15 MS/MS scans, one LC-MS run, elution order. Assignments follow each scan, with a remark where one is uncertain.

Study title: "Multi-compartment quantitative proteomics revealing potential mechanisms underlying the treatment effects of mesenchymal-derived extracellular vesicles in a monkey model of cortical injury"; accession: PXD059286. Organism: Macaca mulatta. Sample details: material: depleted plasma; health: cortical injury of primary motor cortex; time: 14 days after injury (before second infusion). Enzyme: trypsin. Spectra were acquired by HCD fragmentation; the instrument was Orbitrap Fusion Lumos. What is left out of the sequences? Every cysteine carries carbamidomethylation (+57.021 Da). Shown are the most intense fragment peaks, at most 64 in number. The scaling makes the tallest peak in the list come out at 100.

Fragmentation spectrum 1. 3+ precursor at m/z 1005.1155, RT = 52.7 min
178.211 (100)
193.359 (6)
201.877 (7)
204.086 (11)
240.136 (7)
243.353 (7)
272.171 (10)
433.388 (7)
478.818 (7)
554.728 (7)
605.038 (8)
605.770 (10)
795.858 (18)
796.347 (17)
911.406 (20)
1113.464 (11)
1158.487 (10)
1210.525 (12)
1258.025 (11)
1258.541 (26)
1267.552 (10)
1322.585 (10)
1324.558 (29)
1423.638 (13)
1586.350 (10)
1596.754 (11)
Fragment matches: y(2) +PR 272.171 | y(7) 911.406 | y(8) +W(+15.99) 1113.464 | y(9) +P 1210.525 | y(9)++ 605.770 | y(10) +G 1267.552 | y(11) +G 1324.558 | y(12) +V 1423.638 | y(21)++ 1258.025 | b(14)++ 795.858
Leading candidate: AGLEKNYCRNPDGDVGGPW(+15.99)CYTTNPR
Confidence: 35%
Runners-up: -

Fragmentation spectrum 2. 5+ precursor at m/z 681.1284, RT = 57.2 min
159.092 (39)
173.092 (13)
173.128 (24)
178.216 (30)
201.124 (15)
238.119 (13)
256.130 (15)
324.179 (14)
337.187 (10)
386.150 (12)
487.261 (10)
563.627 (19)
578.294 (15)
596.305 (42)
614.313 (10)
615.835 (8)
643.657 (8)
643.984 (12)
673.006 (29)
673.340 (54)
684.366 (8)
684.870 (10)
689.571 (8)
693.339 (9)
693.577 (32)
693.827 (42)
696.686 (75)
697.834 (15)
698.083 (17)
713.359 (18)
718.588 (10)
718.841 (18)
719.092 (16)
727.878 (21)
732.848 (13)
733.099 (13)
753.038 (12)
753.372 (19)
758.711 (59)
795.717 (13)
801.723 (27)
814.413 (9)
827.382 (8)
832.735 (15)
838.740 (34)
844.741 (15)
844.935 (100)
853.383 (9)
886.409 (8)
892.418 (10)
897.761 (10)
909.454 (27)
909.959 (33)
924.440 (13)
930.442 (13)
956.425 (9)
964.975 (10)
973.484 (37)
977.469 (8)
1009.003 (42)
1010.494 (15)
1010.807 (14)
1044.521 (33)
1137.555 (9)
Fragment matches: y(4) 487.261 | y(6) +PE 713.359 | y(7) +T 814.413 | y(10)++ +RIF 615.835 | y(11)++ +H 684.366 | y(12)++ +S 727.878 | y(14)++ +PH 844.935 | y(14)+++ 563.627 | y(15)++ +E 909.454 | y(16)++ +Q 973.484 | y(17)++ +A 1009.003 | y(17)+++ 673.006 | y(18)++ +A 1044.521 | y(18)+++ 696.686 | y(19)++ +W 1137.555 | y(19)+++ 758.711 | y(20)+++ +E 801.723 | y(22)+++ +CQ 897.761 | b(2) +AT 173.092 | b(3) +T(-18.01) 256.130 | b(7) 614.313 | y(16)-NH3++ 964.975 | b(3)-H2O 238.119 | b(4)-H2O 337.187 | b(7)-H2O 596.305 | b(9)-H2O 853.383 | int VT-CO 173.128 | int VT 201.124 | int PCQ 386.150 | imm(W) 159.092 | y(17)+++ isotope 673.340 | y(11)++ isotope 684.870 | y(15)++ isotope 909.959
Leading candidate: ATT(-18.01)VTGTPCQEWAAQEPHSHRIFTPETNPR
Confidence: 75%
Runners-up: AT(-18.01)TVTGTPCQEWAAQEPHSHRIFTPETNPR, 10%
The peaks do not settle the modification site.

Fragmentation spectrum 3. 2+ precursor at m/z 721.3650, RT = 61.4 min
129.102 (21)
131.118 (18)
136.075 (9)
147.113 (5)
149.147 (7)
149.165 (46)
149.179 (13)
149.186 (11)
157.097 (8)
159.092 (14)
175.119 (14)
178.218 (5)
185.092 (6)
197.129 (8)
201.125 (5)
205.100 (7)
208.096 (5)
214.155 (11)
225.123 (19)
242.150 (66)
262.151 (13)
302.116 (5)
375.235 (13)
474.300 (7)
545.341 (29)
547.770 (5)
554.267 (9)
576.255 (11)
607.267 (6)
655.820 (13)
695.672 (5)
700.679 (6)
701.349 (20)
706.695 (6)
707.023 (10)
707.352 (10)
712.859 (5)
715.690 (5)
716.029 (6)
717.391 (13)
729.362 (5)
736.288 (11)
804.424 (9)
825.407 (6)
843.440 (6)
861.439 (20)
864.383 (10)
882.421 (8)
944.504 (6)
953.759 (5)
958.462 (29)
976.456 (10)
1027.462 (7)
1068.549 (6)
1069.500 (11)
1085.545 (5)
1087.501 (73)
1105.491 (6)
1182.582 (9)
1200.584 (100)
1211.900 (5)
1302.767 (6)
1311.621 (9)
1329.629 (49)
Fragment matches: none made
Leading candidate: no peptide assigned

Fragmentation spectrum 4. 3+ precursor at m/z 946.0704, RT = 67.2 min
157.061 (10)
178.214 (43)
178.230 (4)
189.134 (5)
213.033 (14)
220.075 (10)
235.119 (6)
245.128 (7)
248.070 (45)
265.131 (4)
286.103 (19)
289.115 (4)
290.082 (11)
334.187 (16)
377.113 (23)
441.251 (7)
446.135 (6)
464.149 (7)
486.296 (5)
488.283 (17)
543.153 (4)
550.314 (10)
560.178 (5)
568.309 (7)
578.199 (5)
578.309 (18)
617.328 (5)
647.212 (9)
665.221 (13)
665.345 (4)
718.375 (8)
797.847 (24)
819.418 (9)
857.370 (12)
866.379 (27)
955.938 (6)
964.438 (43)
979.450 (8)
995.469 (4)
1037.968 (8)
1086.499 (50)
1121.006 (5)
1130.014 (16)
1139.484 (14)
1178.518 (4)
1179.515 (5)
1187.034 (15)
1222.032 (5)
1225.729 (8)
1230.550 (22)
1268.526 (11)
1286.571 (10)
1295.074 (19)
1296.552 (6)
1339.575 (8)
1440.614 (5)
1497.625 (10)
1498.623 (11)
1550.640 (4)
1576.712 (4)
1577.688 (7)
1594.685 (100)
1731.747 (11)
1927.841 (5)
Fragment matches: y(1) +R(+14.02) 189.134 | y(4) +GLE 488.283 | y(5) +E 617.328 | y(6) +T 718.375 | y(7) +T 819.418 | y(8) +C 979.450 | y(9) +C 1139.484 | y(10) +E 1268.526 | y(12) +TA 1440.614 | y(14) +PG 1594.685 | y(14)++ 797.847 | y(15) +H 1731.747 | y(15)++ 866.379 | y(17)++ +PV 964.438 | y(18)++ +F 1037.968 | y(19)++ +P 1086.499 | y(20)++ +S 1130.014 | y(21)++ +N 1187.034 | y(22)++ +S 1230.550 | y(23)++ +E 1295.074 | b(2) +SC 248.070 | b(3) +E 377.113 | b(4) +S 464.149 | b(6) +NS 665.221 | b(12) 1339.575 | y(15)-H2O++ 857.370 | y(20)-H2O++ 1121.006 | y(21)-NH3++ 1178.518 | y(22)-NH3++ 1222.032 | y(23)-NH3++ 1286.571 | b(4)-H2O 446.135 | b(5)-H2O 560.178 | b(6)-H2O 647.212 | a(2) 220.075 | int HP 235.119 | int PF 245.128 | int SNS 289.115 | int CE 290.082 | int PVH 334.187 | int PFPV 441.251 | int PFPVH 578.309
Leading candidate: SCESNSPFPVHPGTAECCTTEGLER(+14.02)
Confidence: 70%
Runners-up: SCESNSPFPVHPGTAECCTTEGLE(+14.02)R, 20%
The peaks do not settle the modification site.

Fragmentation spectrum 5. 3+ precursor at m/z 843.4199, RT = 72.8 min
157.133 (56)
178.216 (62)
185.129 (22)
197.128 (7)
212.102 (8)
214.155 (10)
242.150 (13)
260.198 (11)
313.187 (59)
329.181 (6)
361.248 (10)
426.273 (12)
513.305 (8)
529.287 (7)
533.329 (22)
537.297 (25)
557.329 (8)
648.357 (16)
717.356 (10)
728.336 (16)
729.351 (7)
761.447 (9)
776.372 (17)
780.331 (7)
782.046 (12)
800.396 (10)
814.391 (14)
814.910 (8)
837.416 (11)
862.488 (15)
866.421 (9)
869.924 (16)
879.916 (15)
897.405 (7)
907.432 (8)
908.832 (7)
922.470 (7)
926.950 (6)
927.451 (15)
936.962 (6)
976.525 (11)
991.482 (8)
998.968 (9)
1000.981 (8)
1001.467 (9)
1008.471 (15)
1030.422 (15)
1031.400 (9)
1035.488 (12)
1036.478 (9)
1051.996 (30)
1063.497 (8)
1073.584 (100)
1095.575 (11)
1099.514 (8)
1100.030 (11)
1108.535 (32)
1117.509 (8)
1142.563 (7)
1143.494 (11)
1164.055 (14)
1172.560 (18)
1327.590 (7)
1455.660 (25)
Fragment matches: y(2) +LK 260.198 | y(3) +T 361.248 | y(5) +TA 533.329 | y(6) +D 648.357 | y(7) +I 761.447 | y(8) +T 862.488 | y(9) +N 976.525 | y(10) +P 1073.584 | y(10)++ 537.297 | y(16)++ 869.924 | y(17)++ +N 926.950 | y(18)++ +Y 1008.471 | y(19)++ +S 1051.996 | y(20)++ +L 1108.535 | y(21)++ +Q 1172.560 | y(21)+++ 782.046 | b(2) +AI 185.129 | b(3) +Q 313.187 | b(4) +L 426.273 | b(5) +S 513.305 | b(12) 1327.590 | b(13) +K 1455.660 | b(13)++ 728.336 | y(20)-H2O++ 1099.514 | y(20)-NH3++ 1100.030 | y(21)-NH3++ 1164.055 | a(2) 157.133 | prec-H2O+++ 837.416 | int NP 212.102 | int IQ-CO 214.155 | int IQ 242.150 | int QLS 329.181
Leading candidate: AIQLSYNPDESSKPNTIDTATLK plus a sodium ion in place of a proton (+21.982 Da), site not determined
Confidence: 90%
Runners-up: -

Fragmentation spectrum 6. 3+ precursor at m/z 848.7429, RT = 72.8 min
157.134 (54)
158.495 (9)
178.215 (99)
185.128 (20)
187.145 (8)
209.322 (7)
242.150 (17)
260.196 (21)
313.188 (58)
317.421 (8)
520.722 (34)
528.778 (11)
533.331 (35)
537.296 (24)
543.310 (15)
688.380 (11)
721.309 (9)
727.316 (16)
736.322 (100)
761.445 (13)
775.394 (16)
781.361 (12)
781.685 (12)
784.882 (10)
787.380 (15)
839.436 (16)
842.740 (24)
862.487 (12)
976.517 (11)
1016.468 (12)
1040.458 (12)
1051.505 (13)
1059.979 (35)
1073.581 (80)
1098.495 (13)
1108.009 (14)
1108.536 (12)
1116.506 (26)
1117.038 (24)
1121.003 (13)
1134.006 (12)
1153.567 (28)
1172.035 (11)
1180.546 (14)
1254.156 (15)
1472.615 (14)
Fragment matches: y(2) +LK 260.196 | y(5) +TAT 533.331 | y(7) +ID 761.445 | y(8) +T 862.487 | y(9) +N 976.517 | y(10) +P 1073.581 | y(10)++ 537.296 | y(13)++ +SSK 688.380 | y(18)++ 1016.468 | y(19)++ +S 1059.979 | y(20)++ +L 1116.506 | y(21)++ +Q 1180.546 | b(2) +AI 185.128 | b(3) +Q 313.188 | b(13)++ 736.322 | y(10)-NH3++ 528.778 | y(20)-NH3++ 1108.009 | y(21)-NH3++ 1172.035 | b(13)-H2O++ 727.316 | b(21)-H2O++ 1134.006 | a(2) 157.134 | prec-H2O+++ 842.740 | int IQ 242.150
Leading candidate: AIQLSYNPDESSKPNTIDTATLK with a calcium ion in place of two protons (+37.947 Da) (unlocalised)
Confidence: 90%
Runners-up: -

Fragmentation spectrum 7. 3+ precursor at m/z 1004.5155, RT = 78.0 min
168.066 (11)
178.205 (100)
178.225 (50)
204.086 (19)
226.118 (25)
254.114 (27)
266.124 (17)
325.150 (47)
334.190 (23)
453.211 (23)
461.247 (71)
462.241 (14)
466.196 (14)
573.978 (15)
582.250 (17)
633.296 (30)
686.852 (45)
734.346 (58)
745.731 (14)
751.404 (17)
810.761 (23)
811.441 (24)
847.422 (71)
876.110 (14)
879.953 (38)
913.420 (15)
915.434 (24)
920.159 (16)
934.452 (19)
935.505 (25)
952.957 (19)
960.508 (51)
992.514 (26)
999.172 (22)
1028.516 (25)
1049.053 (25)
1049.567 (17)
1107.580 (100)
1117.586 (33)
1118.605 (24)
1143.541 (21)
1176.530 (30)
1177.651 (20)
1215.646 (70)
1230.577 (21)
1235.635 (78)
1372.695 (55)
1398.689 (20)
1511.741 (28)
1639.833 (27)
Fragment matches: y(4) 461.247 | y(6) +GD 633.296 | y(7) +T 734.346 | y(8) +L 847.422 | y(9) +L 960.508 | y(10) +F 1107.580 | y(11) +Q 1235.635 | y(12) +H 1372.695 | y(12)++ 686.852 | y(18)++ 992.514 | y(19)++ +L 1049.053 | y(20)++ +H 1117.586 | y(22)++ +PV 1215.646 | b(3) +N(-17.03)GV 254.114 | b(4) +A 325.150 | b(5) +Q 453.211 | b(6) +E 582.250 | b(9) +PVH 915.434 | b(10) +L 1028.516 | b(11) +D 1143.541 | b(12) +S 1230.577 | b(15) +PAI 1511.741 | b(16) +K 1639.833 | b(17)-H2O++ 879.953 | a(3) 226.118 | int HQ 266.124 | int PVH 334.190
Leading candidate: N(-17.03)GVAQEPVHLDSPAIKHQFLLTGDTQGR
Confidence: 70%
Runners-up: -

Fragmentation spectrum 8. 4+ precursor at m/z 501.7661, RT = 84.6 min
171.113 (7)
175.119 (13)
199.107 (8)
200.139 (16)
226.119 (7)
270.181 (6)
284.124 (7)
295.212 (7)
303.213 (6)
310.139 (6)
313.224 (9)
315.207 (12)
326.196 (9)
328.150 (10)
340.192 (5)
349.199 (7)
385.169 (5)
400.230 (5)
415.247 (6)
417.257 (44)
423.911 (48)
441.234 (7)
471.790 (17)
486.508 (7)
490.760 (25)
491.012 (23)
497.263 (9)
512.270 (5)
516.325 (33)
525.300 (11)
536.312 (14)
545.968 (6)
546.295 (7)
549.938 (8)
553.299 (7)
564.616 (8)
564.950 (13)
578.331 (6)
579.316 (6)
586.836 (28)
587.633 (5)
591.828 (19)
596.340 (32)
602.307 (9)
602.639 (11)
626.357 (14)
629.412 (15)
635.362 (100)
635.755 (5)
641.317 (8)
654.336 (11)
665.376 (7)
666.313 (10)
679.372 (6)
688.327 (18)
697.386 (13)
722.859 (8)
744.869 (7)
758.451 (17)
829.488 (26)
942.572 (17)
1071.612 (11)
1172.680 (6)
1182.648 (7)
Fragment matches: none made
Leading candidate: unknown

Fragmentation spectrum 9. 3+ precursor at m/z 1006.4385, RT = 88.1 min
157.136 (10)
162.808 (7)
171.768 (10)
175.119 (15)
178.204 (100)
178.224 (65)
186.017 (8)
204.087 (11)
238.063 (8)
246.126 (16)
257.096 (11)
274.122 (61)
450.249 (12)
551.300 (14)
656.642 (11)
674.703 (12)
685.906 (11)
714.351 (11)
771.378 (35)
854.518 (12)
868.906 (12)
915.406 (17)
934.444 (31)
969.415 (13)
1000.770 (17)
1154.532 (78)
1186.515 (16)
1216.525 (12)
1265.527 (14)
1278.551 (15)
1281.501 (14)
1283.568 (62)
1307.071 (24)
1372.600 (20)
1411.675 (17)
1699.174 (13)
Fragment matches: y(1) +R 175.119 | y(4) +GAF 450.249 | y(5) +T 551.300 | y(6) +Y 714.351 | y(7) +G 771.378 | y(8) +Y 934.444 | y(10) +GY 1154.532 | y(11) +E 1283.568 | y(12) +K 1411.675 | y(15)++ +PNN 868.906 | y(20)++ 1186.515 | y(22)++ +PS 1278.551 | y(23)++ +G 1307.071 | y(24)++ +M 1372.600 | y(24)+++ 915.406 | b(2) +LC 274.122 | b(11) 1281.501 | a(2) 246.126 | prec-NH3+++ 1000.770
Leading candidate: LCMGPSPNLCEPNNKEGYYGYTGAFR with a sodium ion in place of a proton (+21.982 Da) (unlocalised)
Confidence: 90%
Runners-up: -

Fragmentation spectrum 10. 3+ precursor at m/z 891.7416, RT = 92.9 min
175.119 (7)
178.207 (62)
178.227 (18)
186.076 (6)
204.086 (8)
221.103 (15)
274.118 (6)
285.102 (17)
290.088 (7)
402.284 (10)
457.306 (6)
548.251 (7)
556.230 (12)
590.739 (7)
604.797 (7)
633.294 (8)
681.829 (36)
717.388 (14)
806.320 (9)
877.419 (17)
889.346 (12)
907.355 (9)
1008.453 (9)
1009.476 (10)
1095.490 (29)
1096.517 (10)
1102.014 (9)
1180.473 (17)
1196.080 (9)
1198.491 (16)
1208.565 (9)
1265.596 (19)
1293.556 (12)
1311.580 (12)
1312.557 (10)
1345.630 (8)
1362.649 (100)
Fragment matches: y(3) +RVK 402.284 | y(6) +AED 717.388 | y(7) +C 877.419 | y(8) +M 1008.453 | y(9) +S 1095.490 | y(9)++ 548.251 | y(10) +L 1208.565 | y(10)++ 604.797 | y(11) +G 1265.596 | y(11)++ 633.294 | y(12) +P 1362.649 | y(12)++ 681.829 | y(20)++ 1102.014 | b(2) +M(+15.99)H 285.102 | b(7) 806.320 | b(8) +T 907.355 | b(10)++ +FG 556.230 | b(11) +S 1198.491 | b(12) +L 1311.580 | y(12)-NH3 1345.630 | b(2)-CH4SO 221.103 | b(8)-H2O 889.346 | b(11)-H2O 1180.473 | b(11)-H2O++ 590.739 | b(12)-H2O 1293.556
Leading candidate: M(+15.99)HSVN(+0.98)GYTFGSLPGLSMCAEDRVK
Confidence: 80%
Runners-up: MH(+15.99)SVN(+0.98)GYTFGSLPGLSMCAEDRVK, 15%
The peaks do not settle the modification site.

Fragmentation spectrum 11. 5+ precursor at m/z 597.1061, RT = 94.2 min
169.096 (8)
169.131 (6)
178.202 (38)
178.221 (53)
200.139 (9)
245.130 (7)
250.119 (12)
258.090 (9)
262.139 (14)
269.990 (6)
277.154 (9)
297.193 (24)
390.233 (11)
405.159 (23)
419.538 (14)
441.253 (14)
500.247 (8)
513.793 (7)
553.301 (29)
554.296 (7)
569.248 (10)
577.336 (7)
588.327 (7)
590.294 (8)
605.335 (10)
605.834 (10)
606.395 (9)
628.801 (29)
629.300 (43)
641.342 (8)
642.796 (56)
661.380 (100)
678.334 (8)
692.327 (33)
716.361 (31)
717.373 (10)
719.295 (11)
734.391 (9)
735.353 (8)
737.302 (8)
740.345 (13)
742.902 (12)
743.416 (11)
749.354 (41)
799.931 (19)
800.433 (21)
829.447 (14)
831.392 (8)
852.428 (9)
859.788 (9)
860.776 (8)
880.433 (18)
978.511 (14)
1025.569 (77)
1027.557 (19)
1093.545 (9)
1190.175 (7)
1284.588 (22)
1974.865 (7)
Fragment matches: y(2) +DK 262.139 | y(3) +K 390.233 | y(4) +Y 553.301 | y(4)++ 277.154 | y(5) +Y 716.361 | y(6) +L 829.447 | y(8) +PV 1025.569 | y(9)++ +K 577.336 | y(11)++ +PA 661.380 | y(11)+++ 441.253 | y(12)++ +Y 742.902 | y(13)++ +N 799.931 | y(22)+++ 859.788 | b(2) +CP 258.090 | b(3) +F 405.159 | b(11) 1284.588 | b(11)++ 642.796 | b(12)++ +V 692.327 | b(13)++ +N 749.354 | y(12)-NH3++ 734.391 | b(13)-H2O++ 740.345 | int PA 169.096 | int AK 200.139 | int PF 245.130 | int PAK 297.193 | int PAKPVL 606.395 | y(13)++ isotope 800.433
Leading candidate: CPFPLRPDN(-17.03)GFVNYPAKPVLYYKDK
Confidence: 65%
Runners-up: -

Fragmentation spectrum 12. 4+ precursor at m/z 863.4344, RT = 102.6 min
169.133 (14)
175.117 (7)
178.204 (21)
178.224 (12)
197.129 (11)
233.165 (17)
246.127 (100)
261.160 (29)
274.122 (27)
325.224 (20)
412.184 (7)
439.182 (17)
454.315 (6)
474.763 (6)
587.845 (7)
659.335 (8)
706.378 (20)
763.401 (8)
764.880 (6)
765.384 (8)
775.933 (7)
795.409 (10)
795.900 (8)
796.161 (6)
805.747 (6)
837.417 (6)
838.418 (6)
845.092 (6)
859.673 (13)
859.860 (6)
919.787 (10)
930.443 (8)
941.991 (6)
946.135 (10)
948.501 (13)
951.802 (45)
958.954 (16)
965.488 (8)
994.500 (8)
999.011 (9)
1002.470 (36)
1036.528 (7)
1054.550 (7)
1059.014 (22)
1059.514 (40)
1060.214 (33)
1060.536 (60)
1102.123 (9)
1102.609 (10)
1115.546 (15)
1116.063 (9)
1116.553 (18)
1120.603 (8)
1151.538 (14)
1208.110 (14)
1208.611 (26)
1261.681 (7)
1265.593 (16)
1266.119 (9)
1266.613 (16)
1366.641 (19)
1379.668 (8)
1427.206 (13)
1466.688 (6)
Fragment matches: y(1) +R 175.117 | y(12)++ 764.880 | y(15)++ +AME 930.443 | y(16)++ +G 958.954 | y(17)++ +S 1002.470 | y(18)++ +I 1059.014 | y(19)++ +I 1115.546 | y(21)++ +GK 1208.110 | y(21)+++ 805.747 | y(25)++ 1427.206 | y(25)+++ 951.802 | y(26)+++ +K 994.500 | b(2) +CL 274.122 | b(9) 1036.528 | b(20)-NH3++ 1059.514 | b(26)-H2O++ 1466.688 | a(2) 246.127 | int PVK 325.224 | int PPEN(+0.98) 439.182 | y(12)++ isotope 765.384 | y(21)++ isotope 1208.611
Leading candidate: CLPVKPPEN(+0.98)GKIISGAMEPDREYYFGQVVR
Confidence: 85%
Runners-up: -

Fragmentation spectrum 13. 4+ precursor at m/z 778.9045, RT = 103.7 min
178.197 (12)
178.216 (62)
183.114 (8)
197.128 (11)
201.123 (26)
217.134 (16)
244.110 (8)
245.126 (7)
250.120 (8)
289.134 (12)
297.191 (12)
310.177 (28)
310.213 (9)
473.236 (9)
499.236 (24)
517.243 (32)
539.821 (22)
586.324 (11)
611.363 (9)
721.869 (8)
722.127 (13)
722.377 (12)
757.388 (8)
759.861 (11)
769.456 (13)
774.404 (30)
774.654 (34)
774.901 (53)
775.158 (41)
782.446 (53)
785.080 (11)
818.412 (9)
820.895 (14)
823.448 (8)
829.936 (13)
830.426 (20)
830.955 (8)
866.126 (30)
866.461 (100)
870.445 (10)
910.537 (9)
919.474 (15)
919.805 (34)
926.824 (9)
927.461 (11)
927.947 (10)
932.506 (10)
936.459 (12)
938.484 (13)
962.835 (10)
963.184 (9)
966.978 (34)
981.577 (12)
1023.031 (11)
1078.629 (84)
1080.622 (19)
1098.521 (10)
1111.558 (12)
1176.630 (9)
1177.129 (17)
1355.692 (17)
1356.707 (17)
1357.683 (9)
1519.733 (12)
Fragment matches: y(2) +YK 310.177 | y(3) +Y 473.236 | y(4) +L 586.324 | y(6) +PV 782.446 | y(7) +K 910.537 | y(8) +A 981.577 | y(9) +P 1078.629 | y(9)++ 539.821 | y(20)++ 1176.630 | y(22)+++ +PF 866.126 | y(23)+++ +C 919.474 | b(4) 517.243 | b(16)++ 936.459 | b(4)-H2O 499.236 | b(4)-H2O++ 250.120 | b(14)-NH3++ 820.895 | b(16)-H2O++ 927.461 | b(16)-NH3++ 927.947 | a(2) 201.123 | prec-H2O++++ 774.404 | prec-NH3++++ 774.654 | int PV 197.128 | int KC 289.134 | int PAK 297.191 | int PVL 310.213 | int PFPLR 611.363 | prec-NH3++++ isotope 774.901 | prec-NH3++++ 2nd isotope 775.158 | y(23)+++ isotope 919.805 | y(20)++ isotope 1177.129
Leading candidate: EVKCPFPLRPDNGFVN(+0.98)YPAKPVLYYK
Confidence: 45%
Runners-up: EVKCPFPLRPDN(+0.98)GFVNYPAKPVLYYK, 40%
The peaks do not settle the modification site.

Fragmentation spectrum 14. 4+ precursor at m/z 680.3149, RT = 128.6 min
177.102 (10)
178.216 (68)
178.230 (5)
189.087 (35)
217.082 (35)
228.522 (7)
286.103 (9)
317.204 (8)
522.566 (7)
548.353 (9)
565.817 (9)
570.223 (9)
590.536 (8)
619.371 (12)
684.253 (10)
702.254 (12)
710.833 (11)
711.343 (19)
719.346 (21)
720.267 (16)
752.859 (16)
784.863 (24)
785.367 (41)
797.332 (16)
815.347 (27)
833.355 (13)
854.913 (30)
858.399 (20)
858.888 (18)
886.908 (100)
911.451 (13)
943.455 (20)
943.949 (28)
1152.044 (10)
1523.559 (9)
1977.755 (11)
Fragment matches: y(6) 619.371 | y(12)++ 719.346 | y(13)++ +M 784.863 | y(14)++ +F 858.399 | y(15)++ +G 886.908 | y(16)++ +L 943.455 | b(2) +SE 217.082 | b(7) 720.267 | b(8) +L 833.355 | y(12)-NH3++ 710.833 | y(15)-CH4SO++ 854.913 | y(16)-CH4SO++ 911.451 | b(7)-H2O 702.254 | b(8)-H2O 815.347 | a(2) 189.087 | y(13)++ isotope 785.367 | y(16)++ isotope 943.949
Leading candidate: SEAEDTSLLGFMQDYM(+15.99)QHATKTAK
Confidence: 75%
Runners-up: SEAEDTSLLGFM(+15.99)QDYMQHATKTAK, 15%
The peaks do not settle the modification site.

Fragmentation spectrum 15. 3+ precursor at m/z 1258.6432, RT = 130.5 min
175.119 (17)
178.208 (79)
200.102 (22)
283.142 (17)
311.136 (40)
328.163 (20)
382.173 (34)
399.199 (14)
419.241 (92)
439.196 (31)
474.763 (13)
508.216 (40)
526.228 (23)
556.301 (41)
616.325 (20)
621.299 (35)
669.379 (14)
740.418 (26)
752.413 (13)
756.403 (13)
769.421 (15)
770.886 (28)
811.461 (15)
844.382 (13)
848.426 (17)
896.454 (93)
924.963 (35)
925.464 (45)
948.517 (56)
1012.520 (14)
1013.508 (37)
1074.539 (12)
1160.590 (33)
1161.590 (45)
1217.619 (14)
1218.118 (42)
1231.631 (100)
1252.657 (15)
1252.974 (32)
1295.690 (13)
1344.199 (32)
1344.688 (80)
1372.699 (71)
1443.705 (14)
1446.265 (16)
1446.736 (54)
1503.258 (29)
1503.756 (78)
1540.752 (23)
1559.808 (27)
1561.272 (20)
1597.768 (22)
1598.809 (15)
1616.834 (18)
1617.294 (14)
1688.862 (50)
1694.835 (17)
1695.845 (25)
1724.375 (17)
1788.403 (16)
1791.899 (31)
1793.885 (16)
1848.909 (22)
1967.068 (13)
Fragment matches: y(1) +R 175.119 | y(3) +PF 419.241 | y(4) +H 556.301 | y(5) +L 669.379 | y(6) +A 740.418 | y(7) +A 811.461 | y(8) +H 948.517 | y(8)++ 474.763 | y(10) +PD 1160.590 | y(11) +A 1231.631 | y(11)++ 616.325 | y(13) +PN(+0.98) 1443.705 | y(14) +P 1540.752 | y(14)++ 770.886 | y(15) +G 1597.768 | y(16) +P 1694.835 | y(17) +P 1791.899 | y(17)++ 896.454 | y(18) +G 1848.909 | y(18)++ 924.963 | y(24)++ 1217.619 | y(27)++ +PGV 1344.199 | y(28)++ +G 1372.699 | y(30)++ +NF 1503.258 | y(31)++ +L 1559.808 | b(2) +QA 200.102 | b(4) +GA 328.163 | b(5) +A 399.199 | b(9) 769.421 | b(4)-NH3 311.136 | b(5)-NH3 382.173 | b(6)-NH3 439.196 | b(7)-NH3 526.228 | b(11)-H2O 1012.520 | b(11)-NH3 1013.508 | prec-H2O+++ 1252.657 | prec-NH3+++ 1252.974 | y(18)++ isotope 925.464 | y(10) isotope 1161.590 | y(30)++ isotope 1503.756 | y(16) isotope 1695.845
Leading candidate: QAGAAGSLLNFGPGVLSSGQLGPPGPPN(+0.98)APDHAALHPFR
Confidence: 98%
Runners-up: -